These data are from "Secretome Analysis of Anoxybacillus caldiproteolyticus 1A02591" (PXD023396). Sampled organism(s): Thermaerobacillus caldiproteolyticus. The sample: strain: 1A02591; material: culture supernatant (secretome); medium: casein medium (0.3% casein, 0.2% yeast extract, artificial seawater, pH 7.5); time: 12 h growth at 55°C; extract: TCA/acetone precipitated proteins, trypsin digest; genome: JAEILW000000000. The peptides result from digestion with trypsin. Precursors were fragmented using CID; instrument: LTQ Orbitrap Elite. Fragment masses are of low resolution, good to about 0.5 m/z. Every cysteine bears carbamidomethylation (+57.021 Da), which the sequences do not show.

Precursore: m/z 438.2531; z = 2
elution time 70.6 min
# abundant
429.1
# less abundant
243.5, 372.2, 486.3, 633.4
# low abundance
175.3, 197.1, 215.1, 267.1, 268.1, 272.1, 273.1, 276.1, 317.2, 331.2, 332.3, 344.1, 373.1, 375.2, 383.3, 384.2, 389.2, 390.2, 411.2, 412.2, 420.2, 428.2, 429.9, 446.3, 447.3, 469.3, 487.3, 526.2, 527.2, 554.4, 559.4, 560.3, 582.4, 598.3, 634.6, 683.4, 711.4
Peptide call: EIFPITR
Reliability: high, 95%
Alternative assignments: n/a
PTMs: none | Error: +0.4 ppm | Share of listed intensity explained: 77% | Bonds covered: 4 of 6 | From protein: Polyamine aminopropyltransferase (speE, A0A7W0BXX1) | Position in protein: 208-214 | Taxon: Thermaerobacillus caldiproteolyticus | Order not shown by the fragments: E1-I2, T6-R7
Identified fragments: 215.1 a2+, 243.5 y4++, 276.1 y2+, 317.2 y5++, 372.2 b3-H2O+ or y3-NH3+, 389.2 y3+, 390.2 b3+, 429.1 precursor-H2O++, 486.3 y4+, 487.3 b4+, 582.4 b5-H2O+, 633.4 y5+, 683.4 b6-H2O+